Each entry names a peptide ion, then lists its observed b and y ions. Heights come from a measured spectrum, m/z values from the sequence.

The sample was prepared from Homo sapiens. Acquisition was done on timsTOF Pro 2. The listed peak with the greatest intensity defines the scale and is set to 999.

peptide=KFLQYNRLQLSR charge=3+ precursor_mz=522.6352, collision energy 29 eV
276.17, int 230 = b2 | 443.76, int 242 = y7^2 | 503.29, int 109 = y4 | 517.31, int 387 = b4 | 525.30, int 380 = y8^2 | 532.31, int 271 = b8^2
589.33, int 610 = y9^2 | 596.34, int 44 = b9^2 | 616.38, int 133 = y5 | 645.87, int 636 = y10^2 | 652.88, int 382 = b10^2 | 696.39, int 254 = b11^2
719.40, int 999 = y11^2

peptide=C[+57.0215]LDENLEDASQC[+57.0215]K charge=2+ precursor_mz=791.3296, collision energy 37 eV
274.12, int 625 = b2 | 307.14, int 359 = y2 | 389.15, int 650 = b3 | 435.20, int 517 = y3 | 518.19, int 586 = b4 | 522.23, int 910 = y4
593.27, int 650 = y5 | 632.23, int 743 = b5 | 708.30, int 999 = y6 | 745.32, int 620 = b6 | 837.34, int 841 = y7 | 874.36, int 103 = b7
950.42, int 463 = y8 | 1060.43, int 468 = b9 | 1064.47, int 261 = y9 | 1147.46, int 310 = b10 | 1193.51, int 443 = y10 | 1275.52, int 290 = b11
1308.54, int 374 = y11 | 1421.62, int 266 = y12

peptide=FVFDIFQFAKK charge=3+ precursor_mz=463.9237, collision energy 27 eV
247.14, int 678 = b2 | 346.24, int 500 = y3 | 441.27, int 848 = y7^2 | 493.31, int 568 = y4 | 572.31, int 999 = y9^2 | 621.37, int 650 = y5
768.44, int 616 = y6 | 881.52, int 814 = y7 | 996.55, int 602 = y8

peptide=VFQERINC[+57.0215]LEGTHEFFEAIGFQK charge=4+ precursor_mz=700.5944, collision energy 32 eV
275.17, int 651 = y2 | 479.26, int 999 = y4 | 592.35, int 472 = y5 | 676.84, int 883 = y11^2 | 773.43, int 921 = b6 | 820.39, int 968 = y14^2
939.49, int 790 = y8 | 1047.50, int 387 = b8

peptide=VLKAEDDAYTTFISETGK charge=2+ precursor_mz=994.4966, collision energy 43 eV
341.25, int 999 = b3 | 521.26, int 674 = y5 | 541.33, int 817 = b5 | 634.34, int 491 = y6 | 656.36, int 634 = b6 | 771.39, int 698 = b7
781.41, int 602 = y7 | 882.46, int 809 = y8 | 983.50, int 420 = y9 | 1146.57, int 634 = y10 | 1207.58, int 182 = b11 | 1217.60, int 555 = y11
1447.66, int 919 = y13 | 1647.74, int 602 = y15

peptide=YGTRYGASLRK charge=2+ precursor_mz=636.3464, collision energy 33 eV
322.14, int 760 = b3 | 478.24, int 666 = b4 | 631.39, int 688 = y6 | 794.45, int 796 = y7 | 856.39, int 999 = b8 | 969.48, int 485 = b9

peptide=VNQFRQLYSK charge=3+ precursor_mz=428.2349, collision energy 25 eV
471.26, int 315 = y7^2 | 535.29, int 434 = y8^2 | 592.31, int 999 = y9^2 | 638.35, int 461 = y5 | 773.41, int 138 = b6 | 794.45, int 234 = y6

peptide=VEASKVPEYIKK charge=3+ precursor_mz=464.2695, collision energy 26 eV
300.16, int 494 = b3 | 388.29, int 340 = y3 | 420.73, int 802 = b8^2 | 502.81, int 540 = y8^2 | 515.28, int 177 = b5 | 546.33, int 444 = y9^2
551.36, int 255 = y4 | 581.85, int 999 = y10^2 | 614.35, int 486 = b6 | 646.37, int 883 = y11^2 | 680.40, int 386 = y5 | 777.45, int 895 = y6
840.45, int 170 = b8 | 876.52, int 42 = y7 | 1004.61, int 255 = y8 | 1091.65, int 166 = y9

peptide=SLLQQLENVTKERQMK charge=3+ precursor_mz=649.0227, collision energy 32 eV
442.27, int 321 = b4 | 460.75, int 184 = y7^2 | 562.31, int 376 = y4 | 567.31, int 662 = y9^2 | 570.32, int 337 = b5 | 631.83, int 168 = y10^2
683.41, int 223 = b6 | 688.37, int 313 = y11^2 | 752.40, int 454 = y12^2 | 816.43, int 419 = y13^2 | 834.46, int 243 = b14^2 | 872.97, int 999 = y14^2
920.50, int 212 = y7 | 1019.57, int 235 = y8 | 1133.61, int 212 = y9

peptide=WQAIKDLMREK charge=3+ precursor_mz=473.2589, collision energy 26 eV
314.18, int 427 = b5^2 | 432.26, int 348 = y3 | 460.26, int 999 = y7^2 | 516.80, int 444 = y8^2 | 552.32, int 464 = y9^2 | 563.30, int 609 = y4
616.34, int 526 = y10^2 | 636.33, int 270 = b10^2 | 676.38, int 299 = y5 | 791.41, int 539 = y6 | 919.50, int 174 = y7

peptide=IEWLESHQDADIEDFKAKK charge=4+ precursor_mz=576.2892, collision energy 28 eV
243.13, int 632 = b2 | 275.21, int 481 = y2 | 311.21, int 794 = y5^2 | 346.24, int 281 = y3 | 429.21, int 416 = b3 | 433.24, int 826 = y7^2
474.34, int 373 = y4 | 489.78, int 610 = y8^2 | 547.30, int 400 = y9^2 | 569.76, int 49 = b9^2 | 582.82, int 464 = y10^2 | 621.41, int 248 = y5
640.33, int 756 = y11^2 | 662.79, int 464 = b11^2 | 704.36, int 454 = y12^2 | 719.34, int 605 = b12^2 | 736.44, int 405 = y6 | 772.89, int 578 = y13^2
783.86, int 232 = b13^2 | 816.40, int 491 = y14^2 | 865.48, int 421 = y7 | 880.93, int 999 = y15^2 | 895.43, int 108 = b7 | 937.47, int 707 = y16^2
978.56, int 572 = y8 | 1023.49, int 216 = b8 | 1093.59, int 497 = y9 | 1164.63, int 324 = y10 | 1279.65, int 189 = y11 | 1324.58, int 243 = b11
1407.71, int 49 = y12

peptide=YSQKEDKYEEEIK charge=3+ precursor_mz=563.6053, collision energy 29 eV
251.10, int 306 = b2 | 260.20, int 384 = y2 | 405.70, int 508 = y6^2 | 469.75, int 444 = y7^2 | 507.26, int 306 = b4 | 518.28, int 238 = y4
521.75, int 491 = b8^2 | 527.26, int 331 = y8^2 | 591.78, int 352 = y9^2 | 636.30, int 36 = b5 | 647.32, int 608 = y5 | 650.79, int 423 = b10^2
655.83, int 437 = y10^2 | 715.31, int 483 = b11^2 | 719.86, int 36 = y11^2 | 751.33, int 270 = b6 | 763.37, int 999 = y12^2 | 771.85, int 359 = b12^2
810.39, int 288 = y6 | 879.42, int 299 = b7 | 1053.51, int 277 = y8 | 1182.55, int 203 = y9